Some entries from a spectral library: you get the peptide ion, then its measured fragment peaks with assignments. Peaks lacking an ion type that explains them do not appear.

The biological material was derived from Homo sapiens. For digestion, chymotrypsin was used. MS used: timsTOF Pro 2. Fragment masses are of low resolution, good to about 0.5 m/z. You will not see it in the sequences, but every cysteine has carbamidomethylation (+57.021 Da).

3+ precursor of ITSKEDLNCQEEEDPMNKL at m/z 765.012
260.23 166 y2
301.70 142 y5 2+
374.27 195 y3
531.27 172 b9 2+ or a5
552.76 216 y9 2+
559.32 208 b5
595.30 491 b10 2+
602.35 777 y5
659.82 491 b11 2+
674.35 319 b6
696.81 352 y11 2+
717.38 999 y6
724.34 216 b12 2+
759.35 528 prec-H2O 3+
787.43 253 b7
788.85 160 b13 2+
846.41 530 y7
901.46 338 b8
960.40 141 b16 2+
975.44 589 y8
976.44 258 y8 13C
1017.91 265 b17 2+
1039.94 476 y17 2+
1104.47 381 y9
1105.46 150 y9 13C
How sure: very high

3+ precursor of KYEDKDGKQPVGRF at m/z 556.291
379.24 107 y3
478.30 122 y4
482.76 106 b8 2+
537.78 87 b9-H2O 2+
546.79 259 b9 2+
550.64 461 prec-H2O 3+
575.36 999 y5
576.35 328 y5 13C
623.85 93 y11 2+
686.37 109 y6-NH3
688.37 167 y12 2+
703.40 168 y6
704.40 68 y6 13C
769.89 424 y13 2+
779.37 63 b6
836.40 56 b7
964.46 127 b8
1092.51 79 b9
How sure: very high

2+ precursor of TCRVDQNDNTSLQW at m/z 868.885
315.18 78 y2-H2O
316.18 130 y2-NH3
333.19 382 y2
517.28 86 b4
533.30 172 y4
602.78 140 b10 2+
632.30 307 b5
634.34 95 y5
702.82 95 b12 2+
760.35 92 b6
766.86 999 b13 2+
859.90 78 prec-H2O 2+
989.40 110 b8
1105.48 116 y9
1404.58 223 b12
1405.58 101 b12 13C
How sure: very high